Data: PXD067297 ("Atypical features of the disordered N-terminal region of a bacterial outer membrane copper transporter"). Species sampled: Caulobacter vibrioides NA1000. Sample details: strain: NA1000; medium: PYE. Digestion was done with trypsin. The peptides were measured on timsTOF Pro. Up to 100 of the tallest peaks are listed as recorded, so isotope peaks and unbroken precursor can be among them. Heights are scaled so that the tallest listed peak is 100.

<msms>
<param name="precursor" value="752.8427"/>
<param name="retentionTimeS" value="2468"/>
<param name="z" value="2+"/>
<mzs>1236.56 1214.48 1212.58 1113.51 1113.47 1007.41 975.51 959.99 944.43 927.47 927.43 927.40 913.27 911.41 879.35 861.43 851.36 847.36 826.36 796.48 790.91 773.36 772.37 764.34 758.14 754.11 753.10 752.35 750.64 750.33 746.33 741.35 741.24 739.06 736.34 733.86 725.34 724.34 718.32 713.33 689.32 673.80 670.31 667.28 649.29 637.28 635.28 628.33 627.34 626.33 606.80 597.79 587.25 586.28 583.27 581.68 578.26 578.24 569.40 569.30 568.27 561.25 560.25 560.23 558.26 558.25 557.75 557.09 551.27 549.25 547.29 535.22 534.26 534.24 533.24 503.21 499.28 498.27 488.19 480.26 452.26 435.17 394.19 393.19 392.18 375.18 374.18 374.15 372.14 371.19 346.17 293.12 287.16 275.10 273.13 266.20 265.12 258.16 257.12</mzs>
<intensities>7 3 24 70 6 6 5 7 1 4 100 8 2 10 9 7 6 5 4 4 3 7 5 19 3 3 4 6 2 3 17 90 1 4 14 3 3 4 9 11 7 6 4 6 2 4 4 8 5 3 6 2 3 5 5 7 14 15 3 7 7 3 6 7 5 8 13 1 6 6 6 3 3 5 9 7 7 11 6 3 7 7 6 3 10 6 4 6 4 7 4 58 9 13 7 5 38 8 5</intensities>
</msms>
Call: EYVWWDGAQTLH
Posterior probability: 99%
Precursor error: -4.9 ppm; Explained intensity: 59%; Backbone bonds with an ion: 7 of 11; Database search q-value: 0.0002; Source protein: TonB-dependent receptor (CCNA_01859, A0A0H3C8C8); Position in protein: 650-661; Protein's organism: Caulobacter vibrioides; Measured neutral mass: 1503.671 Da; Residues whose order the peaks leave open: E1-Y2, Q9-H12
Fragment annotation: 265.12 (a2); 275.10 (b2-H2O); 293.12 (b2); 371.19 (y7²⁺); 374.18 (b3-H2O); 392.18 (b3); 393.19 (b3 isotope); 480.26 (y4-H2O); 488.19 (internal WWD); 498.27 (y4); 560.25 (b4-H2O); 569.30 (y5); 578.26 (b4); 597.79 (y10-H2O²⁺); 606.80 (y10²⁺); 626.33 (y6); 724.34 (y7-NH3); 725.34 (y7-NH3 isotope); 736.34 (a5); 741.35 (y7); 746.33 (b5-H2O); 764.34 (b5); 851.36 (a6); 879.35 (b6); 927.43 (y8); 1007.41 (b8); 1113.51 (y9); 1212.58 (y10)